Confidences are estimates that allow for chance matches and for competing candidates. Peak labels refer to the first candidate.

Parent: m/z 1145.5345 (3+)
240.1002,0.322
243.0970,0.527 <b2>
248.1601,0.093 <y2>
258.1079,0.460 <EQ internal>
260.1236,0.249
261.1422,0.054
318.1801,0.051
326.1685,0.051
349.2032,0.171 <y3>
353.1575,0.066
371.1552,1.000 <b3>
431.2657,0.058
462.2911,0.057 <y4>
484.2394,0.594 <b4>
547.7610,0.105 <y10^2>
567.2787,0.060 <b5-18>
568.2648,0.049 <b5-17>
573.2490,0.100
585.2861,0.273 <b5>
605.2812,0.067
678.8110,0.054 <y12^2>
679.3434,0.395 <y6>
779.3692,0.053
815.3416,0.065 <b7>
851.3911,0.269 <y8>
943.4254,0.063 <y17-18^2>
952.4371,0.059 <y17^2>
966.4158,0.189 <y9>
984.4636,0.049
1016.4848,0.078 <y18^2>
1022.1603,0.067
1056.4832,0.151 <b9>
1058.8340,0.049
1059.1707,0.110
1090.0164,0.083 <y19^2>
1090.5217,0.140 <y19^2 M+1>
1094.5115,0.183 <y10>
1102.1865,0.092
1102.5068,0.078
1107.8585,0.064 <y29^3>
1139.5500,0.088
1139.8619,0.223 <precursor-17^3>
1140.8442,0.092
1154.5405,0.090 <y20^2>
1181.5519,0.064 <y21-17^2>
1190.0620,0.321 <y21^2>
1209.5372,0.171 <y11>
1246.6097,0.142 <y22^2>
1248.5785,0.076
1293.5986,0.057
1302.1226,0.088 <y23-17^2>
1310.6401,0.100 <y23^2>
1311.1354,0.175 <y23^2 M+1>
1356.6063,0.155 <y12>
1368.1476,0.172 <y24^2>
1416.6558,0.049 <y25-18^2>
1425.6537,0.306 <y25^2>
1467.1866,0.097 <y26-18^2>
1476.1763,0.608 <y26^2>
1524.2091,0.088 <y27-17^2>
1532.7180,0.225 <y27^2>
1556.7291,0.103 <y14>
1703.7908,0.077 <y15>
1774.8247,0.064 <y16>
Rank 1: (ac)-AEQLTDDQIAEFKEAFSLFDKDGDGC(cam)ITTK (99%)
PTMs: acetylation on the N-terminus and carbamidomethylation on C26
Elemental formula: C149H228N36O55S
Explained intensity: 82%
Bond coverage: 25 of 29
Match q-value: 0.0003
Measured neutral mass: 3433.582 Da
Order not fixed by the main ion series: S17-L18, G23-D24, G25-C26, T29-K30

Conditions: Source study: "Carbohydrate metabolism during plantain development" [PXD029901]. The specimen is from Musa AAB Group. Conditions of this sample: material: fruit pulp; extract: phenol extraction, ammonium acetate precipitation, tryptic digest. The digestion used trypsin. The measurements were made on Q Exactive.